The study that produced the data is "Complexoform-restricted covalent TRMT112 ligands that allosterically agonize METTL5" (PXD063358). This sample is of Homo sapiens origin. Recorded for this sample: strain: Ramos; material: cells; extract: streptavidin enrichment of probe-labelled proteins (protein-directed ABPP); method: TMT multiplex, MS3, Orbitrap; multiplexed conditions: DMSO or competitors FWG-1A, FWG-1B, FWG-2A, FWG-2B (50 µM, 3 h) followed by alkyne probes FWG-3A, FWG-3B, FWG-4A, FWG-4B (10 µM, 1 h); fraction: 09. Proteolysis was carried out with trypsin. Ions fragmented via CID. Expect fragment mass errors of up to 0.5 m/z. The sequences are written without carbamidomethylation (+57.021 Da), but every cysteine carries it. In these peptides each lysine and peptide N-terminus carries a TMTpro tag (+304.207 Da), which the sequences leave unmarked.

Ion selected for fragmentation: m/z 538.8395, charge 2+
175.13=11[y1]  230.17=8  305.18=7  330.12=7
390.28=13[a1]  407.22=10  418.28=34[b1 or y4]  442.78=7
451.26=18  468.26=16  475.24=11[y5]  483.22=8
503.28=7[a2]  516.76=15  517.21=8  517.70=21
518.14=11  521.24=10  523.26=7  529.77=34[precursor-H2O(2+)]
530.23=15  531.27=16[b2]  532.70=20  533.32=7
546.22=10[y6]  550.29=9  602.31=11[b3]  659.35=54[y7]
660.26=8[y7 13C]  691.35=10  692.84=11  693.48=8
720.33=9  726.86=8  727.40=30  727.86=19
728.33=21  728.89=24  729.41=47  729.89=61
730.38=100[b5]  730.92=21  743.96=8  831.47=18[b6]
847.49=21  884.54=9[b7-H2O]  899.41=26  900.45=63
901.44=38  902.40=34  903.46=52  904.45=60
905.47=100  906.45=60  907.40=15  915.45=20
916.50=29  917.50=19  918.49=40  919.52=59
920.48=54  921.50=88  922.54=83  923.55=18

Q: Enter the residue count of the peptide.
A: 8 residues long.

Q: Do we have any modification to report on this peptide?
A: Negative.

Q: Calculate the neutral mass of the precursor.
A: M = (m/z − 1.00728) × 2 = 1075.664 Da.

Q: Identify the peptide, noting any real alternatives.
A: LLAGATAR - almost certain